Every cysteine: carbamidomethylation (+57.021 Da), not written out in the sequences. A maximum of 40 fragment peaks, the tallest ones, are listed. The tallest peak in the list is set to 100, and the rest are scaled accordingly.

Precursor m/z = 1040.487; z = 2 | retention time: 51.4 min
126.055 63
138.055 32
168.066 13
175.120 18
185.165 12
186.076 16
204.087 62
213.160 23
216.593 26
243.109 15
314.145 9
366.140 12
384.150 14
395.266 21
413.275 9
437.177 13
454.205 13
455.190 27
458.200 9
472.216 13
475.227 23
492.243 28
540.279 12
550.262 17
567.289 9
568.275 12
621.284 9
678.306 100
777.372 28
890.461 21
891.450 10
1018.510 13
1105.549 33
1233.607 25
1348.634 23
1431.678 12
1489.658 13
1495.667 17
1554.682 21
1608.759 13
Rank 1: GTAGNALM[+15.9949]DGASQLVGEN[+203.0794]R
Conf.: high, 90%
Could also be: none close
Elemental formula: C82H138N26O35S | Calculated mass: 2078.9539 Da | Matched intensity: 57% | Cleavages seen: 12 of 18 | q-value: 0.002 | Protein's organism: Mus musculus
Identified fragments: 175.120 (y1), 185.165 (int LV-28), 213.160 (int LV), 243.109 (int AGN), 314.145 (int AGNA), 384.150 (b5-17), 454.205 (b6-18), 455.190 (b6-17), 472.216 (b6), 492.243 (y2), 567.289 (b7-18), 568.275 (b7-17), 621.284 (y3), 678.306 (y4), 777.372 (y5), 890.461 (y6), 1018.510 (y7), 1105.549 (y8), 1233.607 (y10), 1348.634 (y11), 1431.678 (y12-64), 1495.667 (y12), 1608.759 (y13)

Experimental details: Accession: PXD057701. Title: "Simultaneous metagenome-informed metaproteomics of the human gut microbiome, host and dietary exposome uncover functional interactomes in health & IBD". Organisms in this study: Homo sapiens and Mus musculus. Peptides were generated by digestion with trypsin. Fragmentation was done with HCD.